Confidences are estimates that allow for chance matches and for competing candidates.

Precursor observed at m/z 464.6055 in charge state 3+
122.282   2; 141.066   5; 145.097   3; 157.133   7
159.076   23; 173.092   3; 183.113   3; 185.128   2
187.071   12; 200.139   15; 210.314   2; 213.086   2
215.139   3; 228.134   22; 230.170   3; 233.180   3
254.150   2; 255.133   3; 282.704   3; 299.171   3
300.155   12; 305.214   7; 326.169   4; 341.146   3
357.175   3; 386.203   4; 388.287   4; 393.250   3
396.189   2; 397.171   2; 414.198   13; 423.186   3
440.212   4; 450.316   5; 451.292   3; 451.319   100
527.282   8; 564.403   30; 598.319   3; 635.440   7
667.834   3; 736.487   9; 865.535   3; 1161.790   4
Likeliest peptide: DALNIETAIK[+304.2071] (99%)
Elemental formula: C55[13C]7H107N13[15N]2O20; Calculated mass: 1390.7992 Da; Matched intensity: 82%; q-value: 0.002; Precursor neutral mass: 1390.795 Da
Annotation:
145.10: internal TA-CO
157.13: internal AL-CO
159.08: a2
173.09: internal TA
185.13: internal AL
187.07: b2
200.14: internal LN-CO
228.13: internal LN
282.70: y2(2+)
299.17: internal ALN
300.16: b3
305.21: cleaved tag
357.18: internal NIE
386.20: a4
396.19: b4-H2O
397.17: b4-NH3
414.20: b4
451.32: y1
527.28: b5
564.40: y2
635.44: y3
736.49: y4
865.54: y5

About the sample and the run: The sample was sourced from Homo sapiens. Protein cleavage by trypsin. The instrument in this experiment was Orbitrap Exploris 480; ions were fragmented by HCD.